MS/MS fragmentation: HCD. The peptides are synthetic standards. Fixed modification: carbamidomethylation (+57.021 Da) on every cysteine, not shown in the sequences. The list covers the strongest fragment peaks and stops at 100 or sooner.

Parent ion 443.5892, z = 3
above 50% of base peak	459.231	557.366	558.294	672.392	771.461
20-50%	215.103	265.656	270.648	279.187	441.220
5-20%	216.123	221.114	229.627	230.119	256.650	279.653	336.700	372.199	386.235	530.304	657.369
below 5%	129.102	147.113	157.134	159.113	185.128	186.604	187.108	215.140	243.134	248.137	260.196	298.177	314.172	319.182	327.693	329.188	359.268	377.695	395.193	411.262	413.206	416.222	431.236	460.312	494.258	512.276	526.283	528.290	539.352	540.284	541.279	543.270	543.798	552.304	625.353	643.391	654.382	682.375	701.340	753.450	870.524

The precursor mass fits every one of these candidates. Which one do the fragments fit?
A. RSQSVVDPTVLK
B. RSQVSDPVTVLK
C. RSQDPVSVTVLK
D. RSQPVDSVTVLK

RSQSVVDPTVLK (A).

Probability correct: 0.99
Peak annotations: [(147.113, "y1"), (260.196, "y2"), (359.268, "y3"), (460.312, "y4"), (557.366, "y5"), (279.187, "y5^2+"), (672.392, "y6"), (336.700, "y6^2+"), (771.461, "y7"), (386.235, "y7^2+"), (870.524, "y8"), (372.199, "b3"), (186.604, "b3^2+"), (459.231, "b4"), (230.119, "b4^2+"), (558.294, "b5"), (279.653, "b5^2+"), (657.369, "b6"), (329.188, "b6^2+"), (129.102, "y1-H2O"), (539.352, "y5-H2O"), (654.382, "y6-H2O"), (327.693, "y6-H2O^2+"), (753.450, "y7-H2O"), (441.220, "b4-H2O"), (221.114, "b4-H2O^2+"), (540.284, "b5-H2O"), (270.648, "b5-H2O^2+"), (377.695, "b7-H2O^2+"), (526.283, "b10-H2O^2+"), (431.236, "a4"), (530.304, "a5"), (159.113, "int(SV-CO)"), (187.108, "int(SV)"), (215.103, "int(VD)"), (298.177, "int(PTV)"), (314.172, "int(VVD)"), (411.262, "int(PTVL)"), (413.206, "int(VDPT)")]